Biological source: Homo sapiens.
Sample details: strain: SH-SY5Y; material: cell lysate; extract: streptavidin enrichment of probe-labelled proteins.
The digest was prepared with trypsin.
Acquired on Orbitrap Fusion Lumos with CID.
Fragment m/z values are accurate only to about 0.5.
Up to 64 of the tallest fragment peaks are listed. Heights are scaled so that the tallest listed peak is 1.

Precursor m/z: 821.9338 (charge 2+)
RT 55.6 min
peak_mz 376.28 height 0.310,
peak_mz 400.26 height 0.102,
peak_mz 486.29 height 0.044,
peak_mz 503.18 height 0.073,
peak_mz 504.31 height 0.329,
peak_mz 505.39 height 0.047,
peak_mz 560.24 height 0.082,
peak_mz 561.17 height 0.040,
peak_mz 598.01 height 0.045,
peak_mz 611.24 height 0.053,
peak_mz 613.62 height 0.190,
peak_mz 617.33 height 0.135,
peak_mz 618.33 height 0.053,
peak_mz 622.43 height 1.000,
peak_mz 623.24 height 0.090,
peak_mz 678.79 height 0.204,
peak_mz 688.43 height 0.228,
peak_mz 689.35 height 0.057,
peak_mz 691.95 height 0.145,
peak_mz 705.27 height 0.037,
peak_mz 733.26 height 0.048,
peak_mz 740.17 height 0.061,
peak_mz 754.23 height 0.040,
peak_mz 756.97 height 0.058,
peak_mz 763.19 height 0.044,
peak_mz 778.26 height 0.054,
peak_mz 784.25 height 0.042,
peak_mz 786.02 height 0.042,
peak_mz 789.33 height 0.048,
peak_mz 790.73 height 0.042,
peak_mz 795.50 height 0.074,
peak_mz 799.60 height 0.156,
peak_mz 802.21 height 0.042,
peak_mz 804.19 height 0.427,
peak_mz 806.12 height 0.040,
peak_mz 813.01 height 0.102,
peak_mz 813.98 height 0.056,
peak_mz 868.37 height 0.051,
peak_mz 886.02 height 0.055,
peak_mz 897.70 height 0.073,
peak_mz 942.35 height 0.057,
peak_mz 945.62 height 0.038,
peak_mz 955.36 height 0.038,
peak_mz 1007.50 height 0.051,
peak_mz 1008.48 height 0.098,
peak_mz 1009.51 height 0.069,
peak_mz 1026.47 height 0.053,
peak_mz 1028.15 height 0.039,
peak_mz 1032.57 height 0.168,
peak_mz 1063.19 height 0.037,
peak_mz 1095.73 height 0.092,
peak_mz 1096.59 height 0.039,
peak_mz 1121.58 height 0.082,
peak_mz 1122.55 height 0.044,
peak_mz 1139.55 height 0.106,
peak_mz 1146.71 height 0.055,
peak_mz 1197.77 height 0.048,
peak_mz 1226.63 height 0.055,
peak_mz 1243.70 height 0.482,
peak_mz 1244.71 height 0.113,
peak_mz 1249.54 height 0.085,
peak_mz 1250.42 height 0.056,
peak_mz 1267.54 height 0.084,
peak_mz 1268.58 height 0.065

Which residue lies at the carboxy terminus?
That is lysine (K).

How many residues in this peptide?
Peptide length = 14 residues.

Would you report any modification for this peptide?
Yes, specifically a TMT 6/10/11-plex tag on K14.

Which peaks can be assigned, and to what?
  376.28 y1
  504.31 y2
  617.33 y3
  688.43 y4
  945.62 y6
  1032.57 y7
  1146.71 y8
  1243.70 y9
  622.43 y9^2
  678.79 y10^2
  400.26 b5
  611.24 b7
  955.36 b10
  1026.47 b11
  1139.55 b12
  1267.54 b13
  486.29 y2-H2O
  1226.63 y9-NH3
  1008.48 b11-H2O
  1121.58 b12-H2O
  1249.54 b13-H2O
  813.01 precursor-H2O^2
  505.39 y2+i
  618.33 y3+i
  689.35 y4+i
  1244.71 y9+i
  1250.42 b13-H2O+i
  1268.58 b13+i

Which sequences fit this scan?
GGGDLPNSQEALQK[+229.1629] [99%]